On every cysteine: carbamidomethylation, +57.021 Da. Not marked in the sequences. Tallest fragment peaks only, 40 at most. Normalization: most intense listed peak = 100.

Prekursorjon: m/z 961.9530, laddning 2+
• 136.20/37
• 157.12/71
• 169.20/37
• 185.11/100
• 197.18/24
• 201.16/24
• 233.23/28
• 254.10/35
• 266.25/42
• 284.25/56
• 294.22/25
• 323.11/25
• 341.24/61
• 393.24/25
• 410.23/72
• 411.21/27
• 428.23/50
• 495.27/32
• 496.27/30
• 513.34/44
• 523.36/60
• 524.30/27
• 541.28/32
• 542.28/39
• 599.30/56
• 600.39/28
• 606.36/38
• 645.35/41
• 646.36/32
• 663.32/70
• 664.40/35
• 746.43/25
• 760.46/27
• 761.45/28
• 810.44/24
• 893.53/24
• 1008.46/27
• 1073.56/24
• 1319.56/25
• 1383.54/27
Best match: SPVGSIFYDFFGPNTM[Oxidation]K
P(correct): 65%
Alternative assignments: SPVGSLFYDFFGPNTM[Oxidation]K (confidence 35%)
Leucine and isoleucine cannot be told apart here.
Neutral mass: 1921.891 Da
Fragment assignments, taking the likeliest candidate:
294.22: y(2) +M[Oxidation]K
606.36: y(5) +PNT
663.32: y(6) +G
810.44: y(7) +F
185.11: b(2) +SP
284.25: b(3) +V
341.24: b(4) +G
428.23: b(5) +S
541.28: b(6) +I
645.35: y(6)-H2O
266.25: b(3)-H2O
323.11: b(4)-H2O
410.23: b(5)-H2O
523.36: b(6)-H2O
157.12: a(2)
513.34: a(6)
136.20: immonium Y
411.21: b(5)-H2O M+1
524.30: b(6)-H2O M+1
664.40: y(6) M+1

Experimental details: Sample conditions: organism: Salmonella enterica serovar Typhimurium; material: cells; medium: M9CA medium with glucose. Proteins were proteolysed with trypsin. Measurements were performed with Orbitrap Fusion Lumos as the instrument. Low-resolution MS/MS; allow 0.5 m/z on fragment masses.